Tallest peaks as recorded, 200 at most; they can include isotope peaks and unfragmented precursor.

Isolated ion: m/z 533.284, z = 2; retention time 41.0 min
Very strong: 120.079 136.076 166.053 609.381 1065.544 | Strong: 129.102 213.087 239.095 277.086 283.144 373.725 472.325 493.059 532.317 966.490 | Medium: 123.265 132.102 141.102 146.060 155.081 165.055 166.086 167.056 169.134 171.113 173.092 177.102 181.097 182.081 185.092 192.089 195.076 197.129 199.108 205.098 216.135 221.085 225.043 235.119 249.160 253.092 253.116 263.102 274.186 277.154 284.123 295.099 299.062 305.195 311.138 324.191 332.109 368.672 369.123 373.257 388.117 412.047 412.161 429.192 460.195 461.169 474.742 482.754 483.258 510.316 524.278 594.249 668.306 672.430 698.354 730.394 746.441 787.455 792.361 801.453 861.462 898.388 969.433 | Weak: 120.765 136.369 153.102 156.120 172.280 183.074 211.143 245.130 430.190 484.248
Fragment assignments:
m/z 274.186: y(2) +RV
m/z 373.257: y(3) +V
m/z 472.325: y(4) +V
m/z 609.381: y(5) +H
m/z 305.195: y(5)++
m/z 746.441: y(6) +H
m/z 373.725: y(6)++
m/z 861.462: y(7) +D
m/z 205.098: b(2) +GF
m/z 594.249: b(5) +DHH
m/z 474.742: b(8)++ +VVR
m/z 177.102: a(2)
m/z 524.278: prec-H2O++
m/z 120.079: imm. F
Best match: GFDHHVVRV, probability 0.99
PTMs: none
Elemental formula: C48H72N16O12
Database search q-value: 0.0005
Protein match: Phosphatidylinositol 4-kinase beta (PI4KB, Q9UBF8)
Species: Homo sapiens
Observed mass: 1064.553 Da
Residues whose order the peaks leave open: G1-F2

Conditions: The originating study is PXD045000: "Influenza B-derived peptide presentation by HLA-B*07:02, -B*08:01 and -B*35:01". The analysed material came from Homo sapiens. Recorded for this sample: strain: C1R.B*35:01; material: B-lymphoblastoid cells; genotype: transfected with HLA-B*35:01; treatment: uninfected; extract: HLA class I peptides immunopurified with W6/32 antibody; fraction: pool 4. Digestion: none; peptides measured without protease treatment. MS used: Q Exactive.